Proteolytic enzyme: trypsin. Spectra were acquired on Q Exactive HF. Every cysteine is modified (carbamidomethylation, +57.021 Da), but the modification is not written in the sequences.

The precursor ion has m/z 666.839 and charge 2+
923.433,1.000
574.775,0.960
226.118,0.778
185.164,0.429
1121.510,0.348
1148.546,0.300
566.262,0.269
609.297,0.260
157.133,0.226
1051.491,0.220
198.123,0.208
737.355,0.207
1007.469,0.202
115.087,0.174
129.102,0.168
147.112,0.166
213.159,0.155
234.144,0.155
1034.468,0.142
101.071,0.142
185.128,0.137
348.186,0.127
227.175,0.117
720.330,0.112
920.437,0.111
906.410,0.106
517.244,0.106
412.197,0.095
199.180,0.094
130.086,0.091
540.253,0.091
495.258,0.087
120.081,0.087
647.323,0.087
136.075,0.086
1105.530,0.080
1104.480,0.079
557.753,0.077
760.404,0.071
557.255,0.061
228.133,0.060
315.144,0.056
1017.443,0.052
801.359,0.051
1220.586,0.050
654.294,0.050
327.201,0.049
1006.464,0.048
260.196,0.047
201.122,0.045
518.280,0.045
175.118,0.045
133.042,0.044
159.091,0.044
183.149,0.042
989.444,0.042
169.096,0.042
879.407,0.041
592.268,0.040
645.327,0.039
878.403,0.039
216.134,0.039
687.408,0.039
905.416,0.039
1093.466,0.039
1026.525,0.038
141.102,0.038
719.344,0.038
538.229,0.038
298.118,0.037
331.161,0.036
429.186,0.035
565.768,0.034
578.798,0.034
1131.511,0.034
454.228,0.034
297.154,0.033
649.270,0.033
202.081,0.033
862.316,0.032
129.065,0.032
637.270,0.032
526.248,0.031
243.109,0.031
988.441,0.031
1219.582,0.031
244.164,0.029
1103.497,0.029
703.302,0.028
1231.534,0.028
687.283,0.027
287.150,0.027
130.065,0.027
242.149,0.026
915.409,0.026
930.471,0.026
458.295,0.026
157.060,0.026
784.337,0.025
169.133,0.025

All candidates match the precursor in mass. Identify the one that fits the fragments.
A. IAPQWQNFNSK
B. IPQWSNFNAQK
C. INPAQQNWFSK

Selected: A, IAPQWQNFNSK. The counts of b and y ions that match are 13 for A, 2 for B and 5 for C.

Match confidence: near certain
What each peak is: 923.433 is y(7)+, 574.775 is y(9)++, 226.118 is internal PQ, 1148.546 is y(9)+, 566.262 is y(9)-NH3++, 609.297 is y(5)+, 157.133 is a(2)+, 1051.491 is y(8)+, 198.123 is internal PQ-CO, 737.355 is y(6)+, 129.102 is y(1)-H2O+, 147.112 is y(1)+, 234.144 is y(2)+, 1034.468 is y(8)-NH3+, 101.071 is imm Q, 185.128 is b(2)+, 348.186 is y(3)+, 720.330 is y(6)-NH3+, 906.410 is y(7)-NH3+, 517.244 is y(8)-H2O++, 412.197 is internal PQW, 130.086 is y(1)-NH3+, 540.253 is internal PQWQ, 495.258 is y(4)+, 120.081 is imm F, 315.144 is internal QW, 654.294 is internal PQWQN, 159.091 is imm W, 169.096 is internal AP, 592.268 is y(5)-NH3+, 216.134 is y(2)-H2O+, 905.416 is y(7)-H2O+, 141.102 is internal AP-CO, 719.344 is y(6)-H2O+, 331.161 is y(3)-NH3+, 429.186 is internal WQN, 565.768 is y(9)-H2O++, 1131.511 is y(9)-NH3+, 297.154 is internal APQ, 202.081 is internal NS, 526.248 is y(8)++, 243.109 is internal QN, 1219.582 is y(10)+, 287.150 is internal QW-CO